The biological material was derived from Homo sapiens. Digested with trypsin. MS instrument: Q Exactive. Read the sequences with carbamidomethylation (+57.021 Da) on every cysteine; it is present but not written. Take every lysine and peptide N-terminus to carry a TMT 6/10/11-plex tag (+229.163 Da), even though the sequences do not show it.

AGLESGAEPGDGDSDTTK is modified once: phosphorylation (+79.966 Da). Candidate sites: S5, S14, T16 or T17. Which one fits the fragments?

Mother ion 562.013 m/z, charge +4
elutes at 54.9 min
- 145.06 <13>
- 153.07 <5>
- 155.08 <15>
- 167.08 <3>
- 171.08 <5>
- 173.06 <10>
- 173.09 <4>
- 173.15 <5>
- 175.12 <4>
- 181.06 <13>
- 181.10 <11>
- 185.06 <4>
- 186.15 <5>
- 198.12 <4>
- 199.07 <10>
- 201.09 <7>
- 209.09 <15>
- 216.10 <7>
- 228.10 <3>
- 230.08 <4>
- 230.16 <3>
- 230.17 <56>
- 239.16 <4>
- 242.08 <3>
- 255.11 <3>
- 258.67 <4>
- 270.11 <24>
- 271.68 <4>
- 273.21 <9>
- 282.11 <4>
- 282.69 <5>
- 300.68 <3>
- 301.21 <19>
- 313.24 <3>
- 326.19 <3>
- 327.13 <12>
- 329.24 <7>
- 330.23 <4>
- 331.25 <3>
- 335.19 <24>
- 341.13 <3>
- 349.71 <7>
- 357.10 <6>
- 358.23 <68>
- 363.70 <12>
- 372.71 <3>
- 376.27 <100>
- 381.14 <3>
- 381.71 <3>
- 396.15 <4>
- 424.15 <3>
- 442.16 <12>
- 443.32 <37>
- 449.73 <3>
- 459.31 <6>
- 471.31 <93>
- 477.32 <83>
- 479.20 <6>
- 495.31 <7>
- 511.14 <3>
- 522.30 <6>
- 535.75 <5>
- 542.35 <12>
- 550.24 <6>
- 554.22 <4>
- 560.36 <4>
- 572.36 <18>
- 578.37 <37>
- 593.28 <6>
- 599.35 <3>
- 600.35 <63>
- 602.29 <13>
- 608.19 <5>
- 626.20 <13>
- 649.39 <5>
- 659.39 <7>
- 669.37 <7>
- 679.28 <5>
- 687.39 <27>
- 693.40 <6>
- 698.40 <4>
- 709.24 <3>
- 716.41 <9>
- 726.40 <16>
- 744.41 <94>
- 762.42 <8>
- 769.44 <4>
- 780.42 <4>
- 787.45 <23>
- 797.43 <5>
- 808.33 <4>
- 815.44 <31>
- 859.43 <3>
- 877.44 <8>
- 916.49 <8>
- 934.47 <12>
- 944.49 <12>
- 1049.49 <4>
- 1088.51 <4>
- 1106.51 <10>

A fit to y3 at 578.37 and y4 at 693.40 is obtained with S14 and not with T16. The evidence from y2 at 477.32, y3 at 578.37 and y4 at 693.40 fits S14 and not T17. Localization to S14 is in line with b5 at 687.39, b6 at 744.41 and b7 at 815.44; localization to S5 is not. The answer is S14, corresponding to AGLESGAEPGDGDS(+79.97)DTTK.

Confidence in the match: 99%
Peaks accounted for: {"376.27": "y1", "477.32": "y2", "239.16": "y2²⁺", "578.37": "y3", "693.40": "y4", "301.21": "b1", "358.23": "b2", "471.31": "b3", "600.35": "b4", "687.39": "b5", "744.41": "b6", "815.44": "b7", "944.49": "b8", "459.31": "y2-H2O", "230.16": "y2-H2O²⁺", "560.36": "y3-H2O", "762.42": "y5-H3PO4", "381.71": "y5-H3PO4²⁺", "877.44": "y6-H3PO4", "934.47": "y7-H3PO4", "1049.49": "y8-H3PO4", "1106.51": "y9-H3PO4", "602.29": "y10-H3PO4²⁺", "669.37": "b5-H2O", "726.40": "b6-H2O", "797.43": "b7-H2O", "273.21": "a1", "330.23": "a2", "443.32": "a3", "572.36": "a4", "659.39": "a5", "716.41": "a6", "787.45": "a7", "916.49": "a8", "145.06": "internal-SG", "155.08": "internal-PG", "173.06": "internal-GD", "173.09": "internal-AE-CO", "201.09": "internal-AE", "216.10": "internal-SGA", "230.08": "internal-GDG", "270.11": "internal-PGD", "327.13": "internal-PGDG", "442.16": "internal-PGDGD", "230.17": "intact tag"}